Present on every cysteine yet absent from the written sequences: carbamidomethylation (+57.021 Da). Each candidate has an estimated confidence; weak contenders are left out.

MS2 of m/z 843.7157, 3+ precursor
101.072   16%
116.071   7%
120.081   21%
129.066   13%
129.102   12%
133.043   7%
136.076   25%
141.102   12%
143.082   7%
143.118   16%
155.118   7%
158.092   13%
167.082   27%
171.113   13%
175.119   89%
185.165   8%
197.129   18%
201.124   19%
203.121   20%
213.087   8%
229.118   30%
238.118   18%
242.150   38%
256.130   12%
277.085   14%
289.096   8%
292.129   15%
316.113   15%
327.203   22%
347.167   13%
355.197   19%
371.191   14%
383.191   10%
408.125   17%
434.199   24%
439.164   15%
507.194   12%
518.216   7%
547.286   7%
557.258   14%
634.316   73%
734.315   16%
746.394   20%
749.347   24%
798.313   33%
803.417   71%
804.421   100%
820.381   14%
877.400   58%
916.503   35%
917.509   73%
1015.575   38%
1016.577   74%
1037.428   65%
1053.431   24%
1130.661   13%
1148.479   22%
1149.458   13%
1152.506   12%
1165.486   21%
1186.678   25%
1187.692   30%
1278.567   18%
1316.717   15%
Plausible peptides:
- VMEM[Oxidation]YQPSAVVLQCGADSLSGDR | tentative
- VM[Oxidation]EMYQPSAVVLQCGADSLSGDR | tentative
These differ only in where the modification sits.
Source protein: Histone deacetylase 2 (HDAC2, Q92769) | Taxon: Homo sapiens
Interpreted peaks for the leading candidate: imm(Q) 101.07; imm(C(cam)) 133.04; imm(Y) 136.08; y1-NH3 158.09; y1 175.12; a2 203.12; int(PSA-H2O) 238.12; int(PSA) 256.13; int(CGA) 289.10; y3 347.17; int(PSAV) 355.20; int(MEM[Oxidation]) 408.13; y4 434.20; int(M[Oxidation]YQ) 439.16; b4 507.19; y5 547.29; y6 634.32; b6-CH4SO 734.32; y7 749.35; b6 798.31; y8 820.38; y9 877.40; y10 1037.43; b9 1053.43; y11-NH3 1148.48; b10 1152.51; y11 1165.49; y12 1278.57

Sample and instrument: Organism: Homo sapiens. The sample: strain: primary human umbilical vein endothelial cells (HUVEC); material: cells; extract: nuclear protein fraction; treatment: untreated control; method: Q Exactive, data-dependent label-free. The digest was prepared with trypsin. MS/MS fragmentation: HCD.